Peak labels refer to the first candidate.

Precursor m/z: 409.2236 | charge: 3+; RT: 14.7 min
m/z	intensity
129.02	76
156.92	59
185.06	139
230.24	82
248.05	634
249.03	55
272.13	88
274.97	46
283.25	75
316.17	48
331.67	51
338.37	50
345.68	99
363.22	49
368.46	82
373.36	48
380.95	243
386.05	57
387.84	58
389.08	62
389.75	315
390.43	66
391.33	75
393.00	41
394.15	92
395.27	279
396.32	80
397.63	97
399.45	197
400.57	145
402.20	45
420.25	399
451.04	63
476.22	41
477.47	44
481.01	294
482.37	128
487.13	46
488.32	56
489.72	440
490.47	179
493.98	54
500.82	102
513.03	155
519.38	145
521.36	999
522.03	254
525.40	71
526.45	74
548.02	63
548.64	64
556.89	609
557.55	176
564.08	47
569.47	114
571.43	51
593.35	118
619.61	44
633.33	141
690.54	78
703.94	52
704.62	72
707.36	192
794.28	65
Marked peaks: 248.05 is y2 +TK, 363.22 is y3 +D, 420.25 is y4 +G, 519.38 is y5 +V, 633.33 is y6 +N, 521.36 is y10 2+, 556.89 is y11 2+ +A, 185.06 is b2 +LA, 272.13 is b3 +S, 593.35 is b6 +HLA, 707.36 is b7 +N, 489.72 is b10 2+ +VGD, 230.24 is y2-H2O, 402.20 is y4-H2O, 481.01 is b10-H2O 2+
Possible peptides:
1. LASHLANVGDTK 0.99
PTMs: none
Mass error: +2.2 ppm
Cleavages seen: 8 of 11
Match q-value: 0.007
Measured neutral mass: 1224.649 Da
Stretches of unproven order: H4-A6, T11-K12

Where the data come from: Sample details: organism: Thraustochytrium sp; strain: ATCC 26185; material: cells; treatment: NaCl 0 g/L. The protease used was trypsin. The technique used to fragment the peptides was CID. Expect fragment mass errors of up to 0.5 m/z.